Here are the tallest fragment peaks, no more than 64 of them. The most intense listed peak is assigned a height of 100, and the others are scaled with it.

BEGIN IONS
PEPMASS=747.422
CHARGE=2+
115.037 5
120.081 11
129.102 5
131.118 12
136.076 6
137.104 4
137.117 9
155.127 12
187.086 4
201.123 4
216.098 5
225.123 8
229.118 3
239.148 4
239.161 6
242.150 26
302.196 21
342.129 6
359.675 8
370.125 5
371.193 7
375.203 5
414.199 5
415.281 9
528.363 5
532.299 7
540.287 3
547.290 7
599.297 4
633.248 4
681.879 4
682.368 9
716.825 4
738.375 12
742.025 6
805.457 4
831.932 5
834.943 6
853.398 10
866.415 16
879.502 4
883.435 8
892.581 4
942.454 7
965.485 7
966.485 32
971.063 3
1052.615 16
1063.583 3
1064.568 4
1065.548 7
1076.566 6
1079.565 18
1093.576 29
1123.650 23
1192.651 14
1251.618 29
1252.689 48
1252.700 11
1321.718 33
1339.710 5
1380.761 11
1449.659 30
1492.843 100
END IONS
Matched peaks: 155.127 y1 +K(+8); 302.196 y2 +F; 415.281 y3 +L; 528.363 y4 +L; 892.581 y7 +K(+8)DI; 1052.615 y8 +C(cam); 1123.650 y9 +A; 1252.689 y10 +E; 1380.761 y11 +Q; 242.150 b2 +LQ; 371.193 b3 +E; 738.375 b6 +AC(cam)K(+8); 853.398 b7 +D; 966.485 b8 +I; 1079.565 b9 +L; 540.287 b9^2; 1192.651 b10 +L; 1339.710 b11 +F; 137.117 y1-H2O; 681.879 y11-H2O^2; 682.368 y11-NH3^2; 225.123 b2-NH3; 1321.718 b11-H2O; 201.123 int(DI-CO); 229.118 int(DI); 120.081 imm F
Sequence: LQEAC(cam)K(+8)DILLFK(+8) (99%)
Molecular formula: C55[13C]12H112N12[15N]4O19S; Monoisotopic mass: 1492.8294 Da; Matched intensity: 47%; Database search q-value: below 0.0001

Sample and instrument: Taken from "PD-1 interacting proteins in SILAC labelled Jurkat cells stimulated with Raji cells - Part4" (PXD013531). Sample from Homo sapiens. Recorded for this sample: strain: Jurkat T cells with heavy-labelled Raji B cells; material: PD-1-OST affinity-purified complexes from cell lysate; extract: Strep-Tactin affinity purification. The proteins had been digested by trypsin. What were the spectra measured on? Orbitrap Fusion Lumos. Processing: isotope clusters collapsed and converted to charge 1; other peaks left as measured.